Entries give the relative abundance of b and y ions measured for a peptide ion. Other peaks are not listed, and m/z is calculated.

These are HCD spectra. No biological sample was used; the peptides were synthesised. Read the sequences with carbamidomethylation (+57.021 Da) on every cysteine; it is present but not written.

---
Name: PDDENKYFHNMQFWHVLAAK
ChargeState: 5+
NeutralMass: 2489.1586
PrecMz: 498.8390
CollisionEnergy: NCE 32
mz: [147.113,213.087,218.150,289.187,319.703,328.114,382.833,402.271,412.742,420.848,431.682,457.157,464.528,486.277,494.587,501.340,543.610,556.237,571.199,573.746,597.964,615.826,630.768,638.398,640.663,663.949,672.848,696.288,699.294,741.377,760.317,824.478,833.851,862.358,926.891,971.546]
intensity: [677,321,557,587,314,656,160,1000,123,337,64,382,101,208,247,752,259,51,77,326,162,72,170,593,96,276,144,172,90,180,162,222,200,86,106,125]
assignment: ["y1","b2","y2","y3","y6 2+","b3","b9 3+","y4","y7 2+","b10 3+","b7 2+","b4","b11 3+","y8 2+","y12 3+","y5","y13 3+","b13 3+","b5","b9 2+","y14 3+","y10 2+","b10 2+","y6","y15 3+","b15 3+","y11 2+","b11 2+","b6","y12 2+","b12 2+","y7","b13 2+","b7","b14 2+","y8"]

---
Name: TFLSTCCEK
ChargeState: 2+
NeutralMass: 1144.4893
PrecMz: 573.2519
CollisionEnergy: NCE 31
mz: [147.113,249.123,276.155,362.207,436.186,449.194,522.728,596.217,697.264,784.296,897.380,1044.449]
intensity: [40,589,26,38,155,16,4,182,259,889,1000,34]
assignment: ["y1","b2","y2","b3","y3","y7 2+","y8 2+","y4","y5","y6","y7","y8"]

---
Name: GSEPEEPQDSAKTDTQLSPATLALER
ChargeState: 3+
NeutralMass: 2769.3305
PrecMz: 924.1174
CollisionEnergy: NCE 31
mz: [175.119,435.756,488.283,500.199,629.241,702.414,773.452,870.504,901.486,957.536,1070.620,1071.556,1136.077,1200.598,1249.125,1299.727,1414.754,1515.801]
intensity: [186,129,83,62,115,114,73,1000,58,684,248,853,66,99,138,113,96,93]
assignment: ["y1","y8 2+","y4","b5","b6","y6","y7","y8","y17 2+","y9","y10","y20 2+","y21 2+","y22 2+","y23 2+","y12","y13","y14"]

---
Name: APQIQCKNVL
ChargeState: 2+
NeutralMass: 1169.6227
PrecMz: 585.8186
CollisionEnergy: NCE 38
mz: [132.102,169.097,231.170,297.156,345.213,410.240,413.716,473.308,538.298,550.300,633.339,698.329,761.397,826.424,874.482,940.467]
intensity: [491,1000,306,870,82,414,76,289,301,62,281,358,147,664,218,301]
assignment: ["y1","b2","y2","b3","y3","b4","b7 2+","y4","b5","y9 2+","y5","b6","y6","b7","y7","b8"]

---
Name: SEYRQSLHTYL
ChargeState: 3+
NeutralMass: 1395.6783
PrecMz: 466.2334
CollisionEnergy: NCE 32
mz: [132.102,217.082,295.165,396.213,501.244,509.277,533.272,536.246,551.767,590.809,633.299,655.330,664.305,733.388,751.337,864.421,1001.480]
intensity: [805,772,500,82,861,147,110,133,823,985,145,151,109,95,139,1000,70]
assignment: ["y1","b2","y2","y3","b8 2+","y8 2+","y4","b4","b9 2+","y9 2+","b10 2+","y10 2+","b5","y6","b6","b7","b8"]

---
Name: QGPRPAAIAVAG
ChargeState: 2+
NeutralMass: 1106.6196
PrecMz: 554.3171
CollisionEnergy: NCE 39
mz: [147.076,186.087,246.145,283.140,304.169,317.182,339.688,396.230,431.748,439.241,481.283,536.294,607.331,678.368,791.452,862.489,922.547,961.558]
intensity: [221,8,34,4,11,8,149,208,92,34,4,6,24,701,481,1000,4,77]
assignment: ["y2","b2","y3","b3","b6 2+","y4","b7 2+","b8 2+","b9 2+","b4","b10 2+","b5","b6","b7","b8","b9","y10","b10"]